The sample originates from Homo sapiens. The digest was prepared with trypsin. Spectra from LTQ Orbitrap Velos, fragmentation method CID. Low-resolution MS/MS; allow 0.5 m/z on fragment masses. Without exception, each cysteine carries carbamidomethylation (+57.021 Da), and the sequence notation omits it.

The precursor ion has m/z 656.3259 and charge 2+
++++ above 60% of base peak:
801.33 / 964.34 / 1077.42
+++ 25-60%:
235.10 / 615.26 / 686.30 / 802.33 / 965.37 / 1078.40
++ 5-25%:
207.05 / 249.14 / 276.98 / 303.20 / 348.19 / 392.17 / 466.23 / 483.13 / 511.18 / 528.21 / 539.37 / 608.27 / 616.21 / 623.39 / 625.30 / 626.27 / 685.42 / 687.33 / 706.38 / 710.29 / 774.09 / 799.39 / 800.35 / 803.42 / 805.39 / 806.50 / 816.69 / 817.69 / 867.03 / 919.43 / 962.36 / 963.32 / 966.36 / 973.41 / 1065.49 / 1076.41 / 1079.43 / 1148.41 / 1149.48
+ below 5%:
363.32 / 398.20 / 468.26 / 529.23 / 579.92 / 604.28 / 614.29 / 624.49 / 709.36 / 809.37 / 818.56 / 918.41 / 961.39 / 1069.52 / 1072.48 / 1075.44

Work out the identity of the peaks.
y8 964.34, y7 801.33, y9 1077.42, y8 13C 965.37, y9 13C 1078.40, y7 13C 802.33, y6 686.30, b2 235.10, y5 615.26, a2 207.05, b3 348.19, y6 13C 687.33, a4 or y8 2+ 483.13, y4 528.21, b5 626.27, y9 2+ 539.37, y5 13C 616.21, b5-H2O 608.27, y4 13C 529.23

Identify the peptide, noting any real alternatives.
{"YALYDASFETK[+4.0251]": "99%"}

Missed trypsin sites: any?
No site was missed.

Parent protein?
Destrin (DSTN, P60981), residues 82 to 92.

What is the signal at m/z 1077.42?
That peak, m/z 1077.42, is y9: the last 9 residues (LYDASFETK), charge 1+.

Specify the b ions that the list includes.
b2, b3 and b5.